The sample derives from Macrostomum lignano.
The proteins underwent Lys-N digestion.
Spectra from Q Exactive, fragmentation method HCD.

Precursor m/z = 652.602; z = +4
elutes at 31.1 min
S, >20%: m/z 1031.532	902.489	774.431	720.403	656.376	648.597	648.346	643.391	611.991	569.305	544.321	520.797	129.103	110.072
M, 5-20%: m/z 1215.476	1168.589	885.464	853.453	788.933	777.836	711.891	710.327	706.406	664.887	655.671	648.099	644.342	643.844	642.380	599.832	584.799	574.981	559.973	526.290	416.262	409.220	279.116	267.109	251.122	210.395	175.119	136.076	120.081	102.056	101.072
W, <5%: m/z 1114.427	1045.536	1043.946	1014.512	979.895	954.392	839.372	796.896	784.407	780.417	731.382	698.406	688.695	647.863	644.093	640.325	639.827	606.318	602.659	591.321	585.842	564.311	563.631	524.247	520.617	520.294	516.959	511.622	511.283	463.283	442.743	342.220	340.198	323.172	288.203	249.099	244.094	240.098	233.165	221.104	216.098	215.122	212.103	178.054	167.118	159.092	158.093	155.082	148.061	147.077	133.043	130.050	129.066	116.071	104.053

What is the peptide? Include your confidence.
1. KLRREIEDSALQHEQMVQQLR (prob. 0.99)

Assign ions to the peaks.
175.119 y1 | 288.203 y2 | 416.262 y3 | 544.321 y4 | 643.391 y5 | 774.431 y6 | 902.489 y7 | 1031.532 y8 | 1168.589 y9 | 584.799 y9(2+) | 784.407 y13(2+) | 342.220 b5(2+) | 463.283 b7(2+) | 520.797 b8(2+) | 564.311 b9(2+) | 599.832 b10(2+) | 656.376 b11(2+) | 720.403 b12(2+) | 788.933 b13(2+) | 526.290 b13(3+) | 853.453 b14(2+) | 569.305 b14(3+) | 611.991 b15(3+) | 655.671 b16(3+) | 688.695 b17(3+) | 731.382 b18(3+) | 158.093 y1-NH3 | 885.464 y7-NH3 | 1014.512 y8-NH3 | 639.827 y10-H2O(2+) | 591.321 b10-NH3(2+) | 647.863 b11-NH3(2+) | 711.891 b12-NH3(2+) | 780.417 b13-NH3(2+) | 648.099 p-H2O(4+) | 648.346 p-NH3(4+) | 249.099 int(HE-H2O) | 267.109 int(HE) | 101.072 Imm-Q | 102.056 Imm-E | 104.053 Imm-M | 110.072 Imm-H | 640.325 y10-H2O(2+) iso1 | 648.597 p-NH3(4+) iso1

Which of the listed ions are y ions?
y1, y2, y3, y4, y5, y6, y7, y8, y9 and y13.

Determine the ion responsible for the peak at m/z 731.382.
You are looking at b18(3+) at m/z 731.382, which corresponds to the first 18 residues (KLRREIEDSALQHEQMVQ), charge 3+.